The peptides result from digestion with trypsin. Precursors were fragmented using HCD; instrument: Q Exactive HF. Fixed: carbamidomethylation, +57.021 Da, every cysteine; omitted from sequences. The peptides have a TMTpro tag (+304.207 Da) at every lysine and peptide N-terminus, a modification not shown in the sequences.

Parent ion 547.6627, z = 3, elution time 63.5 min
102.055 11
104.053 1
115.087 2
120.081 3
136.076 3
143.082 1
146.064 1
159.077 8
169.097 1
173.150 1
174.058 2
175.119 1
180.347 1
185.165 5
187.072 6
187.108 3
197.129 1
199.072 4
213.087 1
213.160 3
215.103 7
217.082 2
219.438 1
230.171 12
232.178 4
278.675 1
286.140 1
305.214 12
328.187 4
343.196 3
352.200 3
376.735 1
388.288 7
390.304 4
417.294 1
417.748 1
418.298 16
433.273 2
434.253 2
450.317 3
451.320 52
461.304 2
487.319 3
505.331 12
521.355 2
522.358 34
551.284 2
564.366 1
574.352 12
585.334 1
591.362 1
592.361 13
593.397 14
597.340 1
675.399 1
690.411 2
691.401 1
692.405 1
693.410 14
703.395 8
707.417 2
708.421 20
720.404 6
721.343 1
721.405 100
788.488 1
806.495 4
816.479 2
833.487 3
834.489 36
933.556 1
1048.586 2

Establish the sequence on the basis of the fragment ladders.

Precursor at m/z 547.6627 and 3+, hence neutral mass 1639.966 Da.

y ions read from the C-terminal end; the starting point is water plus a proton (19.018):
y1 451.320: +432.302 = K(+304.21)
y2 522.358: +71.038 = A
y3 593.397: +71.039 = A
y4 708.421: +115.024 = D
What remains between the final y ion and the whole peptide (MH+)? 932.55 = a gap that this step does not resolve

b series read N-terminus first; origin at a proton (1.007):
b1 418.298: +417.291 = L/I with the terminal +304.21
b2 505.331: +87.033 = S
b3 592.361: +87.030 = S
b4 721.405: +129.044 = E
b5 834.489: +113.084 = L/I
b6 933.556: +99.067 = V
b7 1048.586: +115.030 = D
Difference between MH+ less water and the last b ion: 574.38 = a gap that this step does not resolve

It matches LSSELVDAAK, which is 1639.964 Da by calculation. These steps cannot tell L from I.

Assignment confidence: 0.99
Assigned peaks: y1 +K = 451.320, y2 +A = 522.358, y3 +A = 593.397, y4 +D = 708.421, b1 +L = 418.298, b2 +S = 505.331, b3 +S = 592.361, b4 +E = 721.405, b5 +L = 834.489, b6 +V = 933.556, b7 +D = 1048.586, y4-H2O = 690.411, y4-NH3 = 691.401, b2-H2O = 487.319, b3-H2O = 574.352, b4-H2O = 703.395, b5-H2O = 816.479, a1 = 390.304, a3 = 564.366, a4 = 693.410, a5 = 806.495, internal AA-CO = 115.087, internal AA = 143.082, internal DA-CO = 159.077, internal LV-CO = 185.165, internal DA = 187.072, internal VD-CO = 187.108, internal SE-H2O = 199.072, internal LV = 213.160, internal VD = 215.103, internal SE = 217.082, internal VDA = 286.140, internal LVD = 328.187, imm E = 102.055, cleaved tag = 305.214